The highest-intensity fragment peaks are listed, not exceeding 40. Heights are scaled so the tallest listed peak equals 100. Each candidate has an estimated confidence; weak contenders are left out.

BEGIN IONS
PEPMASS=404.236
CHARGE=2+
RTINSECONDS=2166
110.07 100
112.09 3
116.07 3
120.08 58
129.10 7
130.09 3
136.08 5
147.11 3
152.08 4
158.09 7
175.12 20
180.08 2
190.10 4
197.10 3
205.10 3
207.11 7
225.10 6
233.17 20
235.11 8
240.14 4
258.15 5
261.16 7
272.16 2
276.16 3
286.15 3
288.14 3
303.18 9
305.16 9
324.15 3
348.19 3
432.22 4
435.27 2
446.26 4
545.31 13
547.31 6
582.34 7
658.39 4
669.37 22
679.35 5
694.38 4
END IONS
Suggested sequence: IFTGLEK
Estimated probability: 95%
Molecular formula: C38H62N8O11 | Calculated monoisotopic mass: 806.4538 Da | Matched intensity: 31% | Bonds covered: 5 of 6 | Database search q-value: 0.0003 | Residues the ladder does not order: G4-L5
Fragment ions: y1 = 147.11 | y2 = 276.16 | y4 = 446.26 | y5 = 547.31 | y6 = 694.38 | b2 = 261.16 | y1-H2O = 129.10 | y1-NH3 = 130.09 | y2-H2O = 258.15 | a2 = 233.17 | int(TGL) = 272.16 | imm F = 120.08

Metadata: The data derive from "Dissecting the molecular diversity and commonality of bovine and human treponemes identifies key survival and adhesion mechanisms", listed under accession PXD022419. The sample: material: cell pellet. Digested with trypsin. MS/MS acquired on Q Exactive.